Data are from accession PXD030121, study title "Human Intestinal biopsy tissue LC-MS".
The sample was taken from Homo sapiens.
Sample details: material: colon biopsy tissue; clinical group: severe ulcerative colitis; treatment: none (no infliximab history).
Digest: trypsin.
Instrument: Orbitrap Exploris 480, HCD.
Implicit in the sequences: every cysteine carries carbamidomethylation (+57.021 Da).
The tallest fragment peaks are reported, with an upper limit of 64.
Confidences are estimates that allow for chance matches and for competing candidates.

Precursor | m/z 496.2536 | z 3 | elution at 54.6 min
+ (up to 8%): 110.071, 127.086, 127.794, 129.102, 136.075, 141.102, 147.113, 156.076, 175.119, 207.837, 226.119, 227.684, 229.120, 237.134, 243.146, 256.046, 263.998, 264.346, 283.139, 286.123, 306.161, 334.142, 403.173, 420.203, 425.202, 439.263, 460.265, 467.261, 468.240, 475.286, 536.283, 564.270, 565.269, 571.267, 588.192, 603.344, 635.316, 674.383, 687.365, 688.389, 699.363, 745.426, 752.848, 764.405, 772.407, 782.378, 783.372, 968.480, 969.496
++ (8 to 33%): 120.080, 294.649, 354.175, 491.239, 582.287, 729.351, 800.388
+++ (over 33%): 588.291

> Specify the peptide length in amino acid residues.
Residue count: 13.

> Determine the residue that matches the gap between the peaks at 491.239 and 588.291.
Gap of 97.052 observed, consistent with residue mass 97.053 for proline (P).

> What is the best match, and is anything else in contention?
  PQQIDFAVPANMR	0.99

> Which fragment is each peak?
y1+ +R at 175.119; y2+ +M at 306.161; y3+ +N at 420.203; y4+ +A at 491.239; y5+ +P at 588.291; y5++ at 294.649; y6+ +V at 687.365; b2+ +PQ at 226.119; b3+ +Q at 354.175; b4+ +I at 467.261; b5+ +D at 582.287; b6+ +F at 729.351; b7+ +A at 800.388; y3-NH3+ at 403.173; y5-NH3+ at 571.267; b7-H2O+ at 782.378; b7-NH3+ at 783.372; a4+ at 439.263; internal-ID at 229.120; internal-PAN at 283.139; internal-DFA at 334.142; immonium F at 120.080

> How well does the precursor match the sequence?
Calculated m/z: 496.2539; error: -0.6 ppm.

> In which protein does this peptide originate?
Persulfide dioxygenase ETHE1, mitochondrial (ETHE1, O95571), residues 234 to 246.

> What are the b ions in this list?
b2, b3, b4, b5, b6 and b7.

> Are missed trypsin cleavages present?
The peptide contains none.